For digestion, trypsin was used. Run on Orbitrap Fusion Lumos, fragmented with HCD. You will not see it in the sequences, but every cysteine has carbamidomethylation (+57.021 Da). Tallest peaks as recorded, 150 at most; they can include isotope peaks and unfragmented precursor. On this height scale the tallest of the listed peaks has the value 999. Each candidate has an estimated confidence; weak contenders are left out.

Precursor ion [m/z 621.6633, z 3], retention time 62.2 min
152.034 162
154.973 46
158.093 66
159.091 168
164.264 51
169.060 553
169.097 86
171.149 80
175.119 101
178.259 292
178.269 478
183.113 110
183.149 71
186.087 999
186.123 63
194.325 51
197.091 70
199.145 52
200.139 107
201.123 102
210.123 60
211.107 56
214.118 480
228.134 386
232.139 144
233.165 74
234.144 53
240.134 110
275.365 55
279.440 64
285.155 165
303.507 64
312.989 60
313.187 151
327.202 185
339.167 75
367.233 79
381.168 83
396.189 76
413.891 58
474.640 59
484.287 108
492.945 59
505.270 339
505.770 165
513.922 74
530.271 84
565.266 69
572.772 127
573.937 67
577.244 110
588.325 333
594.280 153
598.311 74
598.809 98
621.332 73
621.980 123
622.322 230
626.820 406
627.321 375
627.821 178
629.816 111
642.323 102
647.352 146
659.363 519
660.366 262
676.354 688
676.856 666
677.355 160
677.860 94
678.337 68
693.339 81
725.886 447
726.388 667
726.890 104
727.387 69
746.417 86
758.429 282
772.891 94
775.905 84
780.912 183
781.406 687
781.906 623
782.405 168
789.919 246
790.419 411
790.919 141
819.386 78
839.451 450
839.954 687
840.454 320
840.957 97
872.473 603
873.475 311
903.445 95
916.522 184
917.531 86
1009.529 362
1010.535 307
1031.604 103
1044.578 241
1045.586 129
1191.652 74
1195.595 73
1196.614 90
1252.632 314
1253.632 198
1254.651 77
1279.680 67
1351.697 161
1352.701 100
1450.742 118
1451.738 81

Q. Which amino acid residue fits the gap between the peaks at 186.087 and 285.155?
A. The residue mass of valine (V) is 99.068, which matches the gap of 99.068.

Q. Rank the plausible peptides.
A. GQVQVVGWHNVAGWLGR
Estimated probability: 99%

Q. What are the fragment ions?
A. 158.093 = a2+, 159.091 = imm(W), 169.060 = b2-NH3+, 171.149 = VV-CO internal, 175.119 = y1+, 186.087 = b2+, 186.123 = NV-CO internal, 199.145 = VV internal, 200.139 = QV-CO internal, 214.118 = NV internal, 228.134 = QV internal, 232.139 = y2+, 285.155 = b3+, 327.202 = VQV internal, 381.168 = GWH internal, 396.189 = b4-NH3+, 505.270 = y9++, 505.770 = y9++ iso1, 588.325 = y5+, 598.311 = y10++, 598.809 = y10++ iso1, 626.820 = y11++, 627.321 = y11++ iso1, 627.821 = y11++ iso2, 629.816 = b12-NH3++, 659.363 = y6+, 660.366 = y6+ iso1, 676.354 = y12++, 676.856 = y12++ iso1, 677.355 = y12++ iso2, 677.860 = y12++ iso3, 725.886 = y13++, 726.388 = y13++ iso1, 726.890 = y13++ iso2, 727.387 = y13++ iso3, 758.429 = y7+, 781.406 = y14-NH3++, 781.906 = y14-NH3++ iso1, 782.405 = y14-NH3++ iso2, 789.919 = y14++, 790.419 = y14++ iso1, 790.919 = y14++ iso2, 839.451 = y15++, 839.954 = y15++ iso1, 840.454 = y15++ iso2, 840.957 = y15++ iso3, 872.473 = y8+, 873.475 = y8+ iso1, 1009.529 = y9+, 1010.535 = y9+ iso1, 1252.632 = y11+, 1253.632 = y11+ iso1, 1351.697 = y12+, 1352.701 = y12+ iso1